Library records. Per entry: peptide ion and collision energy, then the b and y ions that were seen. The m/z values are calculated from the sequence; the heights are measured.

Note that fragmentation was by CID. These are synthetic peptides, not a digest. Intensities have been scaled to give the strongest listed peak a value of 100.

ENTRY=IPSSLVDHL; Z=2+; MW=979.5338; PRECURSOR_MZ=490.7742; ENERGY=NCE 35
m/z;abundance [%];assignment
211.144;6;b2
242.132;1;y4 2+
269.161;2;y2
298.176;1;b3
342.190;1;y6 2+
384.188;2;y3
385.208;2;b4
425.227;23;b8 2+
434.232;100;y8 2+
483.256;5;y4
498.292;1;b5
596.340;3;y5
597.361;2;b6
683.372;3;y6
712.388;2;b7
770.404;20;y7
849.446;2;b8
867.457;10;y8
$$$$

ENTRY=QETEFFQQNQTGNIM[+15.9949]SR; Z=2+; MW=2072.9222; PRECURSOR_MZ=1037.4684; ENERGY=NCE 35
m/z;abundance [%];assignment
359.156;4;b3
409.186;20;y3
488.199;3;b4
522.270;18;y4
635.267;10;b5
636.313;15;y5
646.804;4;y11 2+
693.335;51;y6
720.338;4;y12 2+
782.336;6;b6
794.383;76;y7
858.394;7;y14 2+
910.394;10;b7
922.441;36;y8
973.439;100;y16 2+
1152.496;5;b9
1164.543;53;y10
1280.554;15;b10
1292.601;57;y11
1381.602;15;b11
1438.623;6;b12
1439.670;37;y12
1552.666;7;b13
1586.738;18;y13
1665.750;12;b14
1715.781;4;y14
1812.786;5;b15
1816.828;1;y15
1899.818;4;b16
$$$$

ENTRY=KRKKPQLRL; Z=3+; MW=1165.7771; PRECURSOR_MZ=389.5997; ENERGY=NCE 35
m/z;abundance [%];assignment
132.102;6;y1
143.105;1;b2 2+
201.147;2;y3 2+
207.153;1;b3 2+
265.176;1;y4 2+
271.200;5;b4 2+
285.203;4;b2
288.203;3;y2
313.703;34;y5 2+
319.727;4;b5 2+
383.756;100;b6 2+
401.287;8;y3
413.298;6;b3
440.298;2;b7 2+
441.798;4;y7 2+
518.349;90;b8 2+
529.346;7;y4
541.393;15;b4
626.398;10;y5
638.446;1;b5
754.493;1;y6
882.588;1;y7
$$$$

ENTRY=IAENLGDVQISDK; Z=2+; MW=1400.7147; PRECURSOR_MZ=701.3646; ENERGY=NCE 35
m/z;abundance [%];assignment
262.140;3;y2
314.171;3;b3
349.172;21;y3
428.214;14;b4
431.219;1;y8 2+
462.256;15;y4
487.761;1;y9 2+
541.298;23;b5
544.783;1;y10 2+
590.314;16;y5
598.320;3;b6
609.304;24;y11 2+
644.823;5;y12 2+
689.383;11;y6
713.346;3;b7
804.410;13;y7
812.415;5;b8
861.431;100;y8
940.473;5;b9
974.515;13;y9
1053.557;16;b10
1088.558;17;y10
1140.589;3;b11
1217.601;7;y11
1255.616;2;b12
1288.638;2;y12
$$$$

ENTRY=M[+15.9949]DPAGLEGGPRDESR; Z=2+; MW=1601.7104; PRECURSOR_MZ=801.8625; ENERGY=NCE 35
m/z;abundance [%];assignment
262.151;3;y2
263.070;1;b2
360.122;1;b3
391.194;3;y3
431.159;1;b4
437.212;1;y8 2+
488.181;1;b5
506.221;1;y4
549.256;1;b11 2+
558.276;1;y10 2+
586.786;1;y11 2+
601.265;1;b6
622.305;1;y12 2+
662.322;3;y5
670.831;100;y13 2+
671.291;100;b13 2+
714.807;1;b14 2+
728.345;1;y14 2+
730.308;2;b7
759.374;1;y6
787.329;1;b8
816.396;1;y7
844.351;1;b9
873.417;2;y8
941.403;1;b10
1002.460;1;y9
1097.504;1;b11
1115.544;1;y10
1172.565;1;y11
1212.531;2;b12
1243.603;1;y12
1340.655;1;y13
1341.574;2;b13
1428.606;1;b14
1455.682;1;y14
$$$$

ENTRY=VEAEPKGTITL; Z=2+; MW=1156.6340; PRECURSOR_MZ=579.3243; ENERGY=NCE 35
m/z;abundance [%];assignment
229.118;47;b2
233.150;34;y2
300.155;14;b3
316.703;1;y6 2+
346.234;1;y3
356.187;1;b7 2+
365.229;3;y7 2+
406.711;1;b8 2+
429.198;45;b4
447.281;1;y4
463.253;3;b9 2+
465.269;3;y9 2+
513.777;70;b10 2+
526.251;1;b5
529.790;2;y10 2+
632.398;2;y6
654.346;2;b6
711.367;7;b7
729.451;100;y7
812.415;6;b8
858.493;15;y8
925.499;77;b9
929.530;100;y9
1026.547;22;b10
1058.573;2;y10
$$$$

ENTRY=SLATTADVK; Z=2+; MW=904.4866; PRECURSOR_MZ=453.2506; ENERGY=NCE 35
m/z;abundance [%];assignment
147.113;1;y1
201.123;33;b2
246.181;8;y2
267.150;1;y5 2+
272.160;9;b3
317.674;1;y6 2+
353.193;2;y7 2+
361.208;2;y3
373.208;5;b4
409.735;2;y8 2+
432.245;6;y4
474.256;1;b5
533.293;9;y5
545.293;1;b6
634.341;22;y6
660.320;6;b7
705.378;100;y7
759.388;2;b8
818.462;1;y8
$$$$

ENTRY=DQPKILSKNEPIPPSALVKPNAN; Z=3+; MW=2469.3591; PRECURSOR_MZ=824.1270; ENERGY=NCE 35
m/z;abundance [%];assignment
235.124;1;b4 2+
244.093;2;b2
272.148;1;y5 2+
318.141;1;y3
341.146;2;b3
348.208;1;b6 2+
378.224;1;y7 2+
415.194;5;y4
457.259;1;y9 2+
469.241;1;b4
505.785;5;y10 2+
512.793;2;b9 2+
543.289;5;y5
554.311;100;y11 2+
577.314;3;b10 2+
582.325;10;b5
625.841;4;b11 2+
642.357;4;y6
659.380;3;y13 2+
682.383;23;b12 2+
695.409;7;b6
730.909;8;b13 2+
755.441;20;y7
779.435;4;b14 2+
782.441;6;b7
826.478;1;y8
844.970;3;y16 2+
858.470;3;b16 2+
888.486;8;y17 2+
910.536;7;b8
913.510;4;y9
945.028;13;y18 2+
964.546;10;b18 2+
1001.570;12;y19 2+
1010.563;15;y10
1024.579;2;b9
1028.594;9;b19 2+
1065.618;2;y20 2+
1107.616;40;y11
1114.144;20;y21 2+
1153.621;6;b10
1169.660;2;b22 2+
1178.173;1;y22 2+
1220.700;2;y12
1250.674;1;b11
1317.753;3;y13
1363.758;38;b12
1446.795;1;y14
1460.811;1;b13
1560.838;1;y15
$$$$

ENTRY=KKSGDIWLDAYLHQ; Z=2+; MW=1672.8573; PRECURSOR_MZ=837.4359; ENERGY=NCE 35
m/z;abundance [%];assignment
257.197;2;b2
284.135;9;y2
344.229;1;b3
397.219;4;y3
401.251;1;b4
408.224;1;b7 2+
430.219;1;y7 2+
464.766;1;b8 2+
516.278;10;b5
522.280;1;b9 2+
523.259;1;y8 2+
560.283;5;y4
629.362;11;b6
631.320;26;y5
637.314;1;y10 2+
639.330;1;b11 2+
695.872;2;b12 2+
709.341;4;y12 2+
746.347;15;y6
764.401;100;b13 2+
773.388;42;y13 2+
815.441;13;b7
859.431;8;y7
928.525;12;b8
1043.552;32;b9
1045.510;19;y8
1114.589;7;b10
1158.594;19;y9
1273.621;1;y10
1277.652;9;b11
1330.643;3;y11
1390.737;27;b12
1417.675;14;y12
1527.795;4;b13
1545.770;1;y13
$$$$